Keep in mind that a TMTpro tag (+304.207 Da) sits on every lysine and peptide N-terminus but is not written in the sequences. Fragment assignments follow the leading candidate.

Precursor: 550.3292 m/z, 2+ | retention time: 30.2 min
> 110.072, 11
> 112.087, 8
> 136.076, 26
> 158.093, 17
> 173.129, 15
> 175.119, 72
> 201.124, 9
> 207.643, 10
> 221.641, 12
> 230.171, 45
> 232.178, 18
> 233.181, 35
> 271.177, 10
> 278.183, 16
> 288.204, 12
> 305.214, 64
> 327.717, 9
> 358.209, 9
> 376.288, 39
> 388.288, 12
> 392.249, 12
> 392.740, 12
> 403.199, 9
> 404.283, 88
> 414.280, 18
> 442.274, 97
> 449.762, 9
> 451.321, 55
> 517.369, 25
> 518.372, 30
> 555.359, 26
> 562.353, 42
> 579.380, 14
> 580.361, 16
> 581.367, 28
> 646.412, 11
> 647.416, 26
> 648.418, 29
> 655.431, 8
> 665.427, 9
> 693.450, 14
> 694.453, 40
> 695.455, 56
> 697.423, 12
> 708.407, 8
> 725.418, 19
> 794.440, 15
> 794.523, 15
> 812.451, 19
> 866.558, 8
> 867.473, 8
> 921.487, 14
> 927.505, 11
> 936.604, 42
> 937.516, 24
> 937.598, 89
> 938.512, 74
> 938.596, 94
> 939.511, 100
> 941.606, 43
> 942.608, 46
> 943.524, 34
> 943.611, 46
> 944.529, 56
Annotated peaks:
ion	m/z
y1 +R	175.119
y2 +I	288.204
y6	708.407
b1 +S	392.249
b3 +IG	562.353
b4 +Y	725.418
b5 +S	812.451
y1-NH3	158.093
y2-NH3	271.177
y3-NH3	358.209
b5-H2O	794.440
a4	697.423
Imm-R-NH3	112.087
Imm-Y	136.076
intact tag	305.214
Putative peptide: SIGYSIR (probable, 90%)
Monoisotopic mass: 1098.6358 Da
Error: +7.3 ppm
Explained intensity: 18%
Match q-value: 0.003
Organism: Mus musculus
Neutral mass: 1098.644 Da

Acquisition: Taxon: Mus musculus. Tissue fractions run on short SDS gels, in-gel trypsin digestion, 18-plex TMT labeling, pooled, basic pH reverse phase fractionation, nano C18 90 min gradient, Q Exactive HF data-dependent acquisition with HCD. Proteolysis was carried out with trypsin. Instrument = Q Exactive HF; fragmentation = HCD.